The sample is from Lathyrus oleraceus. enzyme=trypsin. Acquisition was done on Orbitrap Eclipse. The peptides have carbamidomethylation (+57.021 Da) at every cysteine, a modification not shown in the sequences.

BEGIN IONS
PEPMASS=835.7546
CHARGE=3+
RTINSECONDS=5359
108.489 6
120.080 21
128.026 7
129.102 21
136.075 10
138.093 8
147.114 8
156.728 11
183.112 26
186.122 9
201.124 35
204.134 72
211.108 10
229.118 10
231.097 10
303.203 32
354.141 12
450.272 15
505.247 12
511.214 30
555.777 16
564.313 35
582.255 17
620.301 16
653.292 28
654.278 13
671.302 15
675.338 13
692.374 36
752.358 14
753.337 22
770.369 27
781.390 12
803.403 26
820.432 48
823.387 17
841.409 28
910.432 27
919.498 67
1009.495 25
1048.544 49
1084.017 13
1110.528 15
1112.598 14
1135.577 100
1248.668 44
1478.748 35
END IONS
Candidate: EVENGAAVASVTEISEVQQNFVGK
Reliability: high, 99%
PTMs: none
Chemical formula: C107H173N29O40
Calculated mass: 2504.2395 Da
Error: +1.0 ppm
Matched intensity: 84%
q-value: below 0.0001
Protein: Peptidoglycan binding-like domain-containing protein (KIW84_063795, A0A9D4WB05)
Neutral mass: 2504.242 Da
Residues the ladder does not order: E1-V2, E3-A7, S10-V11, T12-E13
What each peak is: 120.080 [immonium F], 129.102 [y1-18], 147.114 [y1], 186.122 [y2-18], 201.124 [a2], 204.134 [y2], 211.108 [b2-18], 229.118 [b2], 231.097 [int. TE], 303.203 [y3], 450.272 [y4], 511.214 [b5-18], 564.313 [y5], 582.255 [b6-18], 653.292 [b7-18], 654.278 [b7-17], 671.302 [b7], 675.338 [y6-17], 692.374 [y6], 752.358 [b8-18], 753.337 [b8-17], 770.369 [b8], 803.403 [y7-17], 820.432 [y7], 823.387 [b9-18], 841.409 [b9], 910.432 [b10-18], 919.498 [y8], 1009.495 [b11-18], 1048.544 [y9], 1135.577 [y10], 1248.668 [y11], 1478.748 [y13]